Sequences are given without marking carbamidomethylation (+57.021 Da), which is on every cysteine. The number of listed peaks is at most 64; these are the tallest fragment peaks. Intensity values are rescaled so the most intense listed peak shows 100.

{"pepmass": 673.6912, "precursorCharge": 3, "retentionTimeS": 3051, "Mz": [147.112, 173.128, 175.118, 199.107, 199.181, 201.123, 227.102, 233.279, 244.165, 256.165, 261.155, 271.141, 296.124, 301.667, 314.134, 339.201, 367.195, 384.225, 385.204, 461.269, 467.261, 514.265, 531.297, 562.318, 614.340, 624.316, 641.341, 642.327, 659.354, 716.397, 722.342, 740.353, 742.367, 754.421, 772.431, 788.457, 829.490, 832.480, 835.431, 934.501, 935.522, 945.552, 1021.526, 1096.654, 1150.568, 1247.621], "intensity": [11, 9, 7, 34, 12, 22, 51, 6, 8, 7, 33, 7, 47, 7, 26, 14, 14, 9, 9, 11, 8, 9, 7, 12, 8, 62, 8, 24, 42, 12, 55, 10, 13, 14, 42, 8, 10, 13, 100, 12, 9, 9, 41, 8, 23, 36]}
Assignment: QAALFAGLPESVICTTVNK
Estimated confidence: 0.99
Elemental formula: C89H147N23O28S | Mass error: +0.5 ppm | Bonds covered: 14 of 18 | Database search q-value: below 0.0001 | Protein's organism: Nezara viridula | Residues whose order the peaks leave open: Q1-A3, A6-G7, T16-V17
Peak assignments:
  835.431 y(7)
  624.316 y(11)^2
  722.342 y(6)
  227.102 internal PE
  296.124 internal PES-H2O
  772.431 b(8)
  659.354 b(7)
  1021.526 y(9)
  1247.621 y(11)
  199.107 internal PE-CO
  261.155 y(2)
  314.134 internal PES
  642.327 b(7)-NH3
  1150.568 y(10)
  201.123 internal TV
  339.201 internal AGLP
  367.195 b(4)-NH3
  754.421 b(8)-H2O
  562.318 y(5)
  934.501 y(8)
  147.112 y(1)
  461.269 y(4)
  384.225 b(4)
  514.265 b(5)-NH3
  173.128 internal TV-CO
  641.341 b(7)-H2O
  256.165 internal AAL
  531.297 b(5)
  271.141 b(3)

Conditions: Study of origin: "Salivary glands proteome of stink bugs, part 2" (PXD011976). The biological material was derived from Nezara viridula. Sample details: material: salivary glands; sex and stage: mature female; extract: soluble protein extract, trypsin digest. Proteolytic enzyme: trypsin. Run on Q Exactive Plus.